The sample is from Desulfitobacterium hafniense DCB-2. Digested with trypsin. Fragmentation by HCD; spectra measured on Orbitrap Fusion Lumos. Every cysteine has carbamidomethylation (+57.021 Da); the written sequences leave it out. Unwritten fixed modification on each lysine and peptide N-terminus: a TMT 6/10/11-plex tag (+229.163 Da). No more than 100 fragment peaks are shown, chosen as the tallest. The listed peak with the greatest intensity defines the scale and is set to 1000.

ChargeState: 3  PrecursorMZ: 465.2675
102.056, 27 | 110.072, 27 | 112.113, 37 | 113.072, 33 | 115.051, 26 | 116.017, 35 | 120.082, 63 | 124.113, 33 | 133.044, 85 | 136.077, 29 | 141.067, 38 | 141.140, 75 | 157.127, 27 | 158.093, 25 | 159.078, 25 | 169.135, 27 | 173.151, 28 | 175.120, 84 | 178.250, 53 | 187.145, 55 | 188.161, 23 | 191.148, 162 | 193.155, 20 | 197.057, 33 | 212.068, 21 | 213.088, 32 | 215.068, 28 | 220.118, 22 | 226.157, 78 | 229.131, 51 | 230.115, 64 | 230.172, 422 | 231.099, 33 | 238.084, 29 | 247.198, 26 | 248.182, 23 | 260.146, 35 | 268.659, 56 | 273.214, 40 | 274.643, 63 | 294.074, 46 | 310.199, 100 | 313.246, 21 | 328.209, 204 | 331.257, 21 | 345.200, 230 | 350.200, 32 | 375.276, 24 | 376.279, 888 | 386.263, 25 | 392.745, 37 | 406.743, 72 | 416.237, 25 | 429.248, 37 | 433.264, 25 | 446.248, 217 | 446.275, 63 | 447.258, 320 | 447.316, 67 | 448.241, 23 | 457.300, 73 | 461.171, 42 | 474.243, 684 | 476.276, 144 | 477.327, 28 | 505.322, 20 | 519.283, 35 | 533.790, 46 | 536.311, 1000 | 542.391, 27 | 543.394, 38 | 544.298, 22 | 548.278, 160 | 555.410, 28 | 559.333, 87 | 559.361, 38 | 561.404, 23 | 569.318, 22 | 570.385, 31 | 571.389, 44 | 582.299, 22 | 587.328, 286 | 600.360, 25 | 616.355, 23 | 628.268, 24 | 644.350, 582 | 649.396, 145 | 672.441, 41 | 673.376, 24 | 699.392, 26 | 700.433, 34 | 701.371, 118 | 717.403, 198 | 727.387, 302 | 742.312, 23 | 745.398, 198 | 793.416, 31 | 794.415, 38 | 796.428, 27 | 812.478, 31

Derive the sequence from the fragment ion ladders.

Precursor (3+) at m/z 465.2675: neutral mass 1392.781 Da.

y fragments, read from the C-terminus, starting with one water and one proton (19.018):
y1 376.279: +357.261 = K(+229.16)
y2 536.311: +160.032 = C(+57.02)
y3 649.396: +113.085 = L/I
Step from the final y ion to the whole peptide (MH+): 744.39 = an unresolved gap

b ions: N-terminus first, starting mass one proton (1.007):
b1 345.200: +344.193 = D with the terminal +229.16
b2 474.243: +129.043 = E
b3 587.328: +113.085 = L/I
b4 644.350: +57.022 = G
b5 745.398: +101.048 = T
From the end of the b ladder to the whole peptide (MH+, less water): 630.38 = an unresolved gap

With a calculated mass of 1392.769 Da, DELGTLCK is the matched peptide. The masses do not tell L from I, so that choice is not read from the ladders.

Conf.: 99%
Assignments: 536.311 y2; 376.279 y1; 474.243 b2; 644.350 b4; 230.172 tag ion; 727.387 b5-H2O; 587.328 b3; 345.200 b1; 446.248 a2; 717.403 a5; 745.398 b5; 649.396 y3; 559.333 a3; 133.044 immonium C(cam); 268.659 y2(2+); 141.067 internal GT-H2O; 260.146 y2-NH3(2+); 519.283 y2-NH3; 102.056 immonium E; 159.078 internal GT; 616.355 a4; 569.318 b3-H2O